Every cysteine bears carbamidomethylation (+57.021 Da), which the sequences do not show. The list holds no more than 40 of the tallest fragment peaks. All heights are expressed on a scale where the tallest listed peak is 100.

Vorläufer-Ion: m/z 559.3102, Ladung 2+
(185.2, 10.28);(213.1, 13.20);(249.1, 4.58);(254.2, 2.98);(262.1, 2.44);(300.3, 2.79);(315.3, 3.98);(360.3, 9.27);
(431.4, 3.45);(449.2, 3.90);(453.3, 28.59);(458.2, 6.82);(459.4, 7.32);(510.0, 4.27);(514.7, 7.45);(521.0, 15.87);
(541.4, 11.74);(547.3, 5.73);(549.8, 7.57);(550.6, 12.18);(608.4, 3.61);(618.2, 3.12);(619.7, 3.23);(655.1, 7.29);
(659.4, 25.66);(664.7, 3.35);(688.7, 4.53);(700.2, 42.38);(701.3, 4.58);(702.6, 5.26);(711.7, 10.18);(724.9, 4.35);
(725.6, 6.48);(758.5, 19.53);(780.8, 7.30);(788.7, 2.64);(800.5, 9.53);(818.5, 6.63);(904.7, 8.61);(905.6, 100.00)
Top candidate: VIFVDQNFK(+8.01)
Reliability: 99%
Alternatives: none found
Modifications: a heavy SILAC label on K9
Molecular formula: C47[13C]6H80N10[15N]2O14
Intensity explained: 54%
Backbone bonds with an ion: 5 of 8
Protein's organism: Staphylococcus aureus
Observed mass: 1116.606 Da
Annotation:
(185.2, 10.28) <a2>;(213.1, 13.20) <b2>;(249.1, 4.58) <?>;(254.2, 2.98) <?>;(262.1, 2.44) <?>;(300.3, 2.79) <?>;(315.3, 3.98) <?>;(360.3, 9.27) <b3>;
(431.4, 3.45) <a4>;(449.2, 3.90) <?>;(453.3, 28.59) <y7^2>;(458.2, 6.82) <?>;(459.4, 7.32) <b4>;(510.0, 4.27) <y8^2>;(514.7, 7.45) <?>;(521.0, 15.87) <?>;
(541.4, 11.74) <?>;(547.3, 5.73) <?>;(549.8, 7.57) <?>;(550.6, 12.18) <p-H2O^2>;(608.4, 3.61) <?>;(618.2, 3.12) <?>;(619.7, 3.23) <?>;(655.1, 7.29) <?>;
(659.4, 25.66) <y5>;(664.7, 3.35) <?>;(688.7, 4.53) <?>;(700.2, 42.38) <?>;(701.3, 4.58) <?>;(702.6, 5.26) <b6>;(711.7, 10.18) <?>;(724.9, 4.35) <?>;
(725.6, 6.48) <?>;(758.5, 19.53) <y6>;(780.8, 7.30) <?>;(788.7, 2.64) <?>;(800.5, 9.53) <?>;(818.5, 6.63) <?>;(904.7, 8.61) <?>;(905.6, 100.00) <y7>

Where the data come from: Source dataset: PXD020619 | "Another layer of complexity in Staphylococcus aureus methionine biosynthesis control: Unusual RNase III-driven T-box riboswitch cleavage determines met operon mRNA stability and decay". Species: Staphylococcus aureus subsp. aureus str. Newman. The sample: strain: Newman; material: cells; medium: chemically defined medium without methionine; treatment: methionine addition after methionine deprivation; dose: 10 mM methionine. Digestion was done with trypsin. The fragment scans are low resolution (about ±0.5 m/z).